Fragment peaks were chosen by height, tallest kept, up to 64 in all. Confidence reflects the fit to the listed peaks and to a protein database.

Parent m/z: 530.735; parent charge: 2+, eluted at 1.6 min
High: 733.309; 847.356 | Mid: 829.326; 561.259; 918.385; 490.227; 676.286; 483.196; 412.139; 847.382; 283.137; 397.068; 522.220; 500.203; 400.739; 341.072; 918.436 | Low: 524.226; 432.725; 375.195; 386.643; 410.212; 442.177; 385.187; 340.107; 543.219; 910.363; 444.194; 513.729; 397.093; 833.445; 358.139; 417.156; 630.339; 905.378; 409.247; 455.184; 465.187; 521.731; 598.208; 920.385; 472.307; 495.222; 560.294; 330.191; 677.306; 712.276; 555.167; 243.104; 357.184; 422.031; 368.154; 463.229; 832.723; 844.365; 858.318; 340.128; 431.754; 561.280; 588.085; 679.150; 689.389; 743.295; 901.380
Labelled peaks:
y3 +EAR	375.195
y4 +D	490.227
y5 +A	561.259
y6 +D	676.286
y7 +G	733.309
y8 +N	847.356
y9 +A	918.385
y10^2 +A	495.222
b5	385.187
b6 +D	500.203
y3-H2O	357.184
y9-NH3	901.380
b5-NH3	368.154
p-H2O^2	521.731
p-NH3^2	522.220
Peptide call: AAANGDADEAR
Confidence: 0.99
Chemical formula: C40H65N15O19
Monoisotopic mass: 1059.4581 Da
Explained intensity: 47%
Bonds covered: 8 of 10
From protein: HemY domain membrane protein (CCNA_00073, A0A0H3C3P8)
Residues: 375-385
Taxon: Caulobacter vibrioides
Measured neutral mass: 1059.455 Da
Stretches of unproven order: E9-R11

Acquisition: Sample source (organism): Caulobacter vibrioides NA1000. Experimental condition: strain: NA1000; medium: PYE. The proteins had been digested by trypsin. Acquisition instrument: timsTOF Pro.